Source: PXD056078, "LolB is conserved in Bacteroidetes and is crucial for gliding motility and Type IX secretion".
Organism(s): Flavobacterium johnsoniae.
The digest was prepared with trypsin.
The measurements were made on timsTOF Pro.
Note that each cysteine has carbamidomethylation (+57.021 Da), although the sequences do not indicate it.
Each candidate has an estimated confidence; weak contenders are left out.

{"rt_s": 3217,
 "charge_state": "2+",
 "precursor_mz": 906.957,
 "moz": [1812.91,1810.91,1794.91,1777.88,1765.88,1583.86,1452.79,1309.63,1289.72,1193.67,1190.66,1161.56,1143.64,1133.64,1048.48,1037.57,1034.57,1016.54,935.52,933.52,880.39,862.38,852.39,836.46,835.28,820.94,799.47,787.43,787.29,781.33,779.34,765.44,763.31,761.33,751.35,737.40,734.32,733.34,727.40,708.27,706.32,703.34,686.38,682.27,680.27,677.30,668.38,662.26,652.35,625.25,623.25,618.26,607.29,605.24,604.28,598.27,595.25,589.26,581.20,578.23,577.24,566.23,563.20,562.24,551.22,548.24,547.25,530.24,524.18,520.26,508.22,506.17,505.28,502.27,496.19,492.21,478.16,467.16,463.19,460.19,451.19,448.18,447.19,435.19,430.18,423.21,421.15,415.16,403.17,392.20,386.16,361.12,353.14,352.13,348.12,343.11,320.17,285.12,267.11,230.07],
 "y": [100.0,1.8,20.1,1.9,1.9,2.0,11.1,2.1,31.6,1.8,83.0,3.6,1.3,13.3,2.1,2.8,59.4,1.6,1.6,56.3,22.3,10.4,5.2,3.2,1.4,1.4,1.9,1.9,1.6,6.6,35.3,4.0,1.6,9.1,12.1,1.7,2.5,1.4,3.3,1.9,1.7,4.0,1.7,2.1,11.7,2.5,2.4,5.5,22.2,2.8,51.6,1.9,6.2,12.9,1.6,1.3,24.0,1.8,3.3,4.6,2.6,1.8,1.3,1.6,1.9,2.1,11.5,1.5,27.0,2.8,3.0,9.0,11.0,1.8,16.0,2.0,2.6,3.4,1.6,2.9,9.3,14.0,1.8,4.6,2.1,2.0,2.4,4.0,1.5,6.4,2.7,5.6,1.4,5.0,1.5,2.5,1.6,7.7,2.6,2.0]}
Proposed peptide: GDGMYVGVTPALFINMK
Conf.: 99%
Monoisotopic mass: 1811.8950 Da
Protein match: Outer membrane protein beta-barrel domain-containing protein (SAMN05444388_101417, O30488)
Residues: 133-149
Protein's organism: Flavobacterium johnsoniae
Residues the ladder does not order: G1-D2, G3-M4, P10-A11, N15-K17
Ions assigned:
343.11  b(4)-H2O
352.13  internal GMY
361.12  b(4)
392.20  y(3)
496.19  a(5)
505.28  y(4)
506.17  b(5)-H2O
524.18  b(5)
595.25  a(6)
605.24  b(6)-H2O
623.25  b(6)
652.35  y(5)
662.26  b(7)-H2O
680.27  b(7)
751.35  a(8)
761.33  b(8)-H2O
765.44  y(6)
779.34  b(8)
820.94  y(15)^2
852.39  a(9)
862.38  b(9)-H2O
880.39  b(9)
933.52  y(8)
1034.57  y(9)
1048.48  b(11)
1133.64  y(10)
1161.56  b(12)
1190.66  y(11)
1289.72  y(12)
1452.79  y(13)
1812.91  prec